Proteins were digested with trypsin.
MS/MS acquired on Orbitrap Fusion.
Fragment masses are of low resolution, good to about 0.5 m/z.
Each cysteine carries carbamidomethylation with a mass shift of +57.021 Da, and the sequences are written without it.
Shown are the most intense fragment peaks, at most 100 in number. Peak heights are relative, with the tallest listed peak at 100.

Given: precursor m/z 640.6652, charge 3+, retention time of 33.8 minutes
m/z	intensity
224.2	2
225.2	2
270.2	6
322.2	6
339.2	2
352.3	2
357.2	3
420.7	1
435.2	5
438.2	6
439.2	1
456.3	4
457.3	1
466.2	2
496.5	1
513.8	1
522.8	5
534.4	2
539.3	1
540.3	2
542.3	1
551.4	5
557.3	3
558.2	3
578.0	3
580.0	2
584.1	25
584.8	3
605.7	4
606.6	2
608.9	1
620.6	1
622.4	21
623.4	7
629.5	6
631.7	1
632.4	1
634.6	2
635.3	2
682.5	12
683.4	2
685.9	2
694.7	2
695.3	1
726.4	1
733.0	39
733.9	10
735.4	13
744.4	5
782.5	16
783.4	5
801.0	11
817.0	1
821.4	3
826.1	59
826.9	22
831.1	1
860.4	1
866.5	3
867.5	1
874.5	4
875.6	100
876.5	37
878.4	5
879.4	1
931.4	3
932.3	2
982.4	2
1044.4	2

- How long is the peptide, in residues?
  17 residues.

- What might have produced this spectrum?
  GIVSVTFDDEFVVHDIK (confidence 99%)

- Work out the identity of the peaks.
    682.5 y11^2
  733.0 y12^2
  782.5 y13^2
  826.1 y14^2
  875.6 y15^2
  584.1 y15^3
  270.2 b3
  456.3 b5
  557.3 b6
  605.7 b11^2
  339.2 b4-H2O
  438.2 b5-H2O
  439.2 b5-H2O iso1
  457.3 b5 iso1

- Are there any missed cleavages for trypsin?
  Count: 0.

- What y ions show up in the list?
  y11, y12, y13, y14 and y15.

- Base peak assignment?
  m/z 875.6 is identified as y15^2, representing the last 15 residues (VSVTFDDEFVVHDIK), charge 2+.